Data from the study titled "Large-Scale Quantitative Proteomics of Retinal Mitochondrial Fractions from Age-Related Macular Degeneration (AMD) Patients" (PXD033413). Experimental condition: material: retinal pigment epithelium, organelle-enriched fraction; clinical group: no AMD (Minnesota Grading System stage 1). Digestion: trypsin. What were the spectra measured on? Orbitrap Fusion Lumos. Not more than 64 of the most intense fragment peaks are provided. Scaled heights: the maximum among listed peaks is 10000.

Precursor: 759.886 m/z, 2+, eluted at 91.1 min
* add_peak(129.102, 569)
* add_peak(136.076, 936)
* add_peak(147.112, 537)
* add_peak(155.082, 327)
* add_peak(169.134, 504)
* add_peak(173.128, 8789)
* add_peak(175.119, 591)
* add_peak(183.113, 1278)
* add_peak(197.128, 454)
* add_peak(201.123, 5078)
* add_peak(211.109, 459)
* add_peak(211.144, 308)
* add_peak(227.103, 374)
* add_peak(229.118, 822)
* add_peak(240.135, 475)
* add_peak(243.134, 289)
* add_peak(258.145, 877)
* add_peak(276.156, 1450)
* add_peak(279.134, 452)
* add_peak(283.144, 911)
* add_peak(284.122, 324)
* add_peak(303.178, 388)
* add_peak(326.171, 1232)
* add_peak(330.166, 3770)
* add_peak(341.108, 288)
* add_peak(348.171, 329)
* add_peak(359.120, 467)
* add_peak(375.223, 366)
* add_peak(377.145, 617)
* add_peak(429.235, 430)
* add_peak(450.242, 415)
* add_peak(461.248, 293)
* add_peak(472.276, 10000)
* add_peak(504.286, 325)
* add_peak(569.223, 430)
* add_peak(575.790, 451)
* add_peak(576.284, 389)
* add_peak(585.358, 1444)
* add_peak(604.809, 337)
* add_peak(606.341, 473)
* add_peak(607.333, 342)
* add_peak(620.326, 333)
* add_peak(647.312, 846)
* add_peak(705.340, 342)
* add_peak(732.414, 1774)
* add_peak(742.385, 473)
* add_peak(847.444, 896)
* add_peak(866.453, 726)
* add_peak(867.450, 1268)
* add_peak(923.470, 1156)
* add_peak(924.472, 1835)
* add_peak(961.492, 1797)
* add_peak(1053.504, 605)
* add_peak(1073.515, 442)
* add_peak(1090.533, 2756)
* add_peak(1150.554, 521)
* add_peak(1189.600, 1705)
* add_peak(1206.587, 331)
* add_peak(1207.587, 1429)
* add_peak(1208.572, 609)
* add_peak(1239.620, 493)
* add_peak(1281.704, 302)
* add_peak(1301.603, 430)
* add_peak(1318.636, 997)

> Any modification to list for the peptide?
No, none to report.

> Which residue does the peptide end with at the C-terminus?
K (lysine).

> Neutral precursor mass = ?
Subtract 1.00728 from the m/z and multiply the result by 2: 1517.757 Da.

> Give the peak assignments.
ion	m/z
y1	147.112
y2	276.156
y3	375.223
y4	472.276
y5	585.358
y7	847.444
y8	961.492
y9	1090.533
y10	1189.600
y11	1318.636
b2	201.123
b3	330.166
b4	429.235
y1-H2O	129.102
y2-H2O	258.145
y9-NH3	1073.515
y11-NH3	1301.603
b2-H2O	183.113
a2	173.128
PV-CO internal	169.134
PV internal	197.128
EV-H2O internal	211.109
LP internal	211.144
EV internal	229.118
IE internal	243.134
PVE internal	326.171
END-H2O internal	341.108
END internal	359.120
NDF internal	377.145

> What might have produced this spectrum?
SIEVENDFLPVEK (firm)
Likely interfering peptide: FYGPEGPYGVFAGR/2 at m/z 758.86, with y1 175.119, y3 303.178, y4 450.242, y8 866.453, y9 923.470, y12 1206.587